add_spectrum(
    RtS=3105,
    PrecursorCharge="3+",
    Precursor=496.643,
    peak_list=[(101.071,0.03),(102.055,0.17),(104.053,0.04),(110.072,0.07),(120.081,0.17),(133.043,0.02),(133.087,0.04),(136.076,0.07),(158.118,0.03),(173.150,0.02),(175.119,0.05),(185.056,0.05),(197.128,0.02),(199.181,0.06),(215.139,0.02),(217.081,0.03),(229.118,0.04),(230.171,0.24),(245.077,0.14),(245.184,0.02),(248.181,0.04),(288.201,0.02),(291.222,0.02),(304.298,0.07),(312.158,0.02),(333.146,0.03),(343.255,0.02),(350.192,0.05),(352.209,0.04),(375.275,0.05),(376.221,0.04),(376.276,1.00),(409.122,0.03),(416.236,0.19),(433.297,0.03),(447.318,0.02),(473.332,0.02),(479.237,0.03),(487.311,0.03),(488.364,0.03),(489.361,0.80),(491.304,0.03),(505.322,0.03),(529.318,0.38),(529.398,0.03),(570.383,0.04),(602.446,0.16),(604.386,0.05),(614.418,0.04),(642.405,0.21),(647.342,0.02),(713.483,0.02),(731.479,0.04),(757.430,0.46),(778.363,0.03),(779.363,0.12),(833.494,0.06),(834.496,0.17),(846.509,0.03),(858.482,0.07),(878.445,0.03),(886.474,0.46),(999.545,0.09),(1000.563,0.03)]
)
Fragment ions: 376.276 [y1], 489.361 [y2], 245.184 [y2^2], 602.446 [y3], 731.479 [y4], 846.509 [y5], 416.236 [b2], 529.318 [b3], 642.405 [b4], 757.430 [b5], 886.474 [b6], 999.545 [b7], 713.483 [y4-18], 858.482 [a6], 217.081 [internal-DE-28], 229.118 [internal-DL], 245.077 [internal-DE], 102.055 [E immonium], 230.171 [cleaved tag]
Rank 1: (tmt)-ADLLDELIK(tmt) (99%)
PTMs: a TMT 6/10/11-plex tag on the N-terminus and a TMT 6/10/11-plex tag on K9; Intensity explained: 70%; Bond coverage: 7 of 8; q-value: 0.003; Observed mass: 1486.907 Da

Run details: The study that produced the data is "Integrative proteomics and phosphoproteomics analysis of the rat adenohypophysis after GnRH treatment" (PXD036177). The sample under study is from Rattus norvegicus. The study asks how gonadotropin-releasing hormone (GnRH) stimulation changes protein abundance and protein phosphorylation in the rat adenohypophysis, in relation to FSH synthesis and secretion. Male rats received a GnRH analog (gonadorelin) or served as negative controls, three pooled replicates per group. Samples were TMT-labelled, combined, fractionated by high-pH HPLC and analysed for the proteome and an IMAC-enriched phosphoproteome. Conditions of this sample: material: adenohypophysis; multiplexed conditions: negative control and GnRH (gonadorelin) treated. The proteins were cleaved with trypsin. The peptide ions were fragmented by HCD; the mass spectrometer was Q Exactive HF.